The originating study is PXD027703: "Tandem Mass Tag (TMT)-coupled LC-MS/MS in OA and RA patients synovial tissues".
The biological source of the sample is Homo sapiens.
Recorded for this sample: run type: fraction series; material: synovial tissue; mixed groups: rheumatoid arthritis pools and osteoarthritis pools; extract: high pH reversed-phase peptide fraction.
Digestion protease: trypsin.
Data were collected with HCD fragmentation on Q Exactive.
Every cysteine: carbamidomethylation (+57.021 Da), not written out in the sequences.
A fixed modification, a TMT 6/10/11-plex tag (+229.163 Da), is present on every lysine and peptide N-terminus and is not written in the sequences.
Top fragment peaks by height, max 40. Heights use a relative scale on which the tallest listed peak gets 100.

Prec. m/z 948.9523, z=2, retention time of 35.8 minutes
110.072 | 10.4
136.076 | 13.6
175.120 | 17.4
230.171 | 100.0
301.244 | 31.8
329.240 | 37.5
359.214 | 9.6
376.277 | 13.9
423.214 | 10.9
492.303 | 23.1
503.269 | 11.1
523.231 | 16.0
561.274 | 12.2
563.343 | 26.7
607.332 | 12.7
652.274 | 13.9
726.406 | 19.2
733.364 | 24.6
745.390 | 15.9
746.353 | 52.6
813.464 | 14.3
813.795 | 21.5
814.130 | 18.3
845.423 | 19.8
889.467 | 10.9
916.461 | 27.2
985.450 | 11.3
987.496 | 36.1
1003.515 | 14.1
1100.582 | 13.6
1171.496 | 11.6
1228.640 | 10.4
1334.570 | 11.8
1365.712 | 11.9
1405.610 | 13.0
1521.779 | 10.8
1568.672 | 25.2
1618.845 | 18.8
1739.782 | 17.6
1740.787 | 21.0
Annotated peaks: y1 (175.120), y4 (523.231), y5 (652.274), y10 (1334.570), y11 (1405.610), y12 (1568.672), b1 (329.240), b2 (492.303), b3 (563.343), b4 (726.406), b5 (889.467), b6 (1003.515), a1 (301.244), imm. Y (136.076), intact tag (230.171)
Assignment: VYAYYNLEESCTR
P(correct): 0.99
Modified residues: only the fixed ones | Chemical formula: C81[13C]4H126N19[15N]O27S | Monoisotopic mass: 1895.8927 Da | Mass error: -1.4 ppm | Matched intensity: 46% | Backbone bonds with an ion: 9 of 12 | Protein: Complement C3 (C3, P01024) | Protein positions: 1479-1491 | Species: Homo sapiens | Measured neutral mass: 1895.890 Da | Residues whose order the peaks leave open: L7-E8, S10-T12